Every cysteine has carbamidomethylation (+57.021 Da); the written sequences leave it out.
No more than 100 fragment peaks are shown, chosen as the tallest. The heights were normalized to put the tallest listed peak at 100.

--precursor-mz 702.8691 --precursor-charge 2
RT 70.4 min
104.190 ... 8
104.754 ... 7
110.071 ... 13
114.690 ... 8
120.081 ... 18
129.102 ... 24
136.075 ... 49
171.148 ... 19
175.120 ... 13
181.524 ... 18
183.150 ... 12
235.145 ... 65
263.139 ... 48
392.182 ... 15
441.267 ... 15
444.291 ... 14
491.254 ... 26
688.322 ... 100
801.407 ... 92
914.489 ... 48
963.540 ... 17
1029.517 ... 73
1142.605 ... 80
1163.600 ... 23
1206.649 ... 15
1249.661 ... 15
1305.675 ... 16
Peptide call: VYLDLLGTSHMR [0.99]
Mods: none; Calculated mass: 1403.7231 Da; Mass error: +0.4 ppm; Share of listed intensity explained: 75%; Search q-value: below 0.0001; Source protein: FAD Malate-dehydrogenase (MDH-FAD) (TGME49_288500, S8GHC9); Residues the ladder does not order: G7-M11
Interpreted peaks:
  688.322 y6
  801.407 y7
  1142.605 y10
  1029.517 y9
  235.145 a2
  136.075 imm(Y)
  914.489 y8
  263.139 b2
  491.254 b4
  1305.675 y11
  392.182 int YLD
  175.120 y1
  110.071 imm(H)

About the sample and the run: The sample originates from Toxoplasma gondii ME49. Proteolysis was carried out with trypsin. Data acquired on Orbitrap Eclipse.